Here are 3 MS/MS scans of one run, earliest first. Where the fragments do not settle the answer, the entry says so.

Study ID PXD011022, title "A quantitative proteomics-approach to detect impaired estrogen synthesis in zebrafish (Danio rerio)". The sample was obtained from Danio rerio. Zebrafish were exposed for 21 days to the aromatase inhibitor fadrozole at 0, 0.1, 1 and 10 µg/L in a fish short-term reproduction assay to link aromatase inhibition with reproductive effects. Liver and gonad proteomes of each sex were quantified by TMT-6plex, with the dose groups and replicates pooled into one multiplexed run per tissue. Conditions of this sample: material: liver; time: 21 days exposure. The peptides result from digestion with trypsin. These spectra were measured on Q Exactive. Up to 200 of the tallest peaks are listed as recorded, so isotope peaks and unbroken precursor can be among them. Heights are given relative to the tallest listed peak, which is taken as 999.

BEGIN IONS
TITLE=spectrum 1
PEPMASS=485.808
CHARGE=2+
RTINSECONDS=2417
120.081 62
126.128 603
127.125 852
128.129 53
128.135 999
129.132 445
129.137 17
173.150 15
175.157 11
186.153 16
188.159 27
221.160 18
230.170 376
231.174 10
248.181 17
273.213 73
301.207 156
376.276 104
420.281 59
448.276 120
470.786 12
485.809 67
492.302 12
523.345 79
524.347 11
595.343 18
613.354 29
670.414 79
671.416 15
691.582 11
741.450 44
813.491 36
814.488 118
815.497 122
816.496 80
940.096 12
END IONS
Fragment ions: none made
Top hit: no confident match

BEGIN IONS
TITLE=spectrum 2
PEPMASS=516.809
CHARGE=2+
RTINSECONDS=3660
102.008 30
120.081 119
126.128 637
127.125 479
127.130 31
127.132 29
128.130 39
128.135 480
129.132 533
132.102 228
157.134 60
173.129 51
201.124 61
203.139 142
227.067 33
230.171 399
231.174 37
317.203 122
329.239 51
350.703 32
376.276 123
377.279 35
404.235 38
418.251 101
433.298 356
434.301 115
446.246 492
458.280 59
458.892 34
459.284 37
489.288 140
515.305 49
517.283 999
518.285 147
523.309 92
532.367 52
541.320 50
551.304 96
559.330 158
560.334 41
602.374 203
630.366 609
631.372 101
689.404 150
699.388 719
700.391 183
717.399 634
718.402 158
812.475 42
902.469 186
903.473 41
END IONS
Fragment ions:
y1 +L 132.102
y2 +A 203.139
b1 +[+229.1629]-S 317.203
b2 +E 446.246
b4 +AI 630.366
b5 +S 717.399
b5-H2O 699.388
b6-H2O 812.475
a2 418.251
a3 489.288
a4 602.374
a5 689.404
IS-CO internal 173.129
IS internal 201.124
tag ion 230.171
reporter ion 126.128
reporter ion 127.125
reporter ion 127.130
reporter ion 127.132
reporter ion 128.130
reporter ion 128.135
reporter ion 129.132
tag ion M+1 231.174
b4 M+1 631.372
b5-H2O M+1 700.391
b5 M+1 718.402
Top hit: [+229.1629]-SEAISIAL
Match confidence: high
Other contenders: [+229.1629]-SEIASIAL - very low
Molecular formula: C43[13C]4H82N9[15N]O15
Bonds covered: 6 of 7
Species: Danio rerio
Peptide ends: one end was not made by the enzyme

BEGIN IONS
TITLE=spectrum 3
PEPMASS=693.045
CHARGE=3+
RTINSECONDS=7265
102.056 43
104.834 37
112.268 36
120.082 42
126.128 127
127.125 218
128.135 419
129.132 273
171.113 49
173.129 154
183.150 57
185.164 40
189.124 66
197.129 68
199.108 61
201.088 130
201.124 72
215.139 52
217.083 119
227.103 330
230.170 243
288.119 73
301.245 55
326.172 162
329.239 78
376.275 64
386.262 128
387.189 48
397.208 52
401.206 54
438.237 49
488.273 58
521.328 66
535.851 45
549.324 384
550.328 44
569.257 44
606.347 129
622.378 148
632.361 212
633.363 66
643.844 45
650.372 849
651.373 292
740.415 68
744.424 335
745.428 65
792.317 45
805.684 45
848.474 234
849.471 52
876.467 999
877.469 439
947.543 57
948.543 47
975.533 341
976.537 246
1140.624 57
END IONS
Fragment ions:
y2 +VA 189.124
b1 +[+229.1629]-V 329.239
b2 +G 386.262
b3 +Y 549.324
b4 +T 650.372
b6 +PE 876.467
b7 +V 975.533
y2-H2O 171.113
b4-H2O 632.361
a1 301.245
a3 521.328
a4 622.378
a6 848.474
a7 947.543
TV-CO internal 173.129
LT-H2O internal 197.129
TP internal 199.108
AE internal 201.088
TV internal 201.124
LT internal 215.139
TD internal 217.083
PE internal 227.103
TDA internal 288.119
PEV internal 326.172
TDAV internal 387.189
LTDA internal 401.206
imm(E) 102.056
tag ion 230.170
reporter ion 126.128
reporter ion 127.125
reporter ion 128.135
reporter ion 129.132
b3 M+1 550.328
b4-H2O M+1 633.363
b4 M+1 651.373
a6 M+1 849.471
b6 M+1 877.469
a7 M+1 948.543
b7 M+1 976.537
Top hit: [+229.1629]-VGYTPEVLTDAVAELTVA
Match confidence: high
Molecular formula: C91[13C]4H154N19[15N]O31
Bonds covered: 7 of 17
Species: Danio rerio
Peptide ends: one end was not made by the enzyme